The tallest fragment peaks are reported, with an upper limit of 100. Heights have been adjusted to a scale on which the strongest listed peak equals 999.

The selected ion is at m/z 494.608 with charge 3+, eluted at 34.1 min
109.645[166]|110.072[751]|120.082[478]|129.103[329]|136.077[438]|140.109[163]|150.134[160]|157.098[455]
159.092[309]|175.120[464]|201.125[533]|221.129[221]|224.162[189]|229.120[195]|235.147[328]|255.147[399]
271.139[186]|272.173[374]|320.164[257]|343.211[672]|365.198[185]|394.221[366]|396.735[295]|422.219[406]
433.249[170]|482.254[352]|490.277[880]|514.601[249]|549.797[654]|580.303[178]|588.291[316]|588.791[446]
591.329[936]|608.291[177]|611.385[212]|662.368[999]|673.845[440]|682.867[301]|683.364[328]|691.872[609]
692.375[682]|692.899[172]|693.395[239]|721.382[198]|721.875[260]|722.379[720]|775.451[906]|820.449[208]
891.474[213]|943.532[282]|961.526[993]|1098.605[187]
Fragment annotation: 175.120 y1 +R, 272.173 y2 +P, 343.211 y3 +A, 490.277 y4 +F, 591.329 y5 +T, 662.368 y6 +A, 775.451 y7 +L, 961.526 y8 +W, 1098.605 y9 +H, 549.797 y9(2+), 691.872 y12(2+) +GNI, 157.098 b2 +VG, 271.139 b3 +N, 820.449 b7, 891.474 b8 +A, 255.147 y2-NH3, 943.532 y8-H2O, 682.867 y12-H2O(2+), 683.364 y12-NH3(2+), 129.103 a2, 320.164 internal ATF, 365.198 internal NIH, 422.219 internal GNIH, 433.249 internal LATF, 110.072 H immonium, 120.082 F immonium, 159.092 W immonium, 692.375 y12(2+)+i
First choice: VGNIHWLATFAPR
Estimated confidence: 99%
Chemical formula: C70H104N20O16
Theoretical neutral mass: 1480.7939 Da
Backbone bonds with an ion: 12 of 12
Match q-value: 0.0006
Peptide ends: one end was not made by the enzyme

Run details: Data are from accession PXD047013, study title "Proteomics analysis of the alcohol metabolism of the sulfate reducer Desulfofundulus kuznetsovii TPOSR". The sample comes from Desulfofundulus sp. TPOSR. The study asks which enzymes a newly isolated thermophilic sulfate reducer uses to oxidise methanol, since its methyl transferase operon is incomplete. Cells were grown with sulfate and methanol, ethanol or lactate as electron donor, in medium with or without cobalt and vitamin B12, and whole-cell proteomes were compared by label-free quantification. Conditions of this sample: strain: TPOSR (DSM 110707); genome: GCF_011393055.1; material: cells; treatment: lactate (20 mM) as electron donor; time: mid-exponential phase. For digestion, trypsin was used. Instrument used: Orbitrap Exploris 480. Fragmentation used: HCD.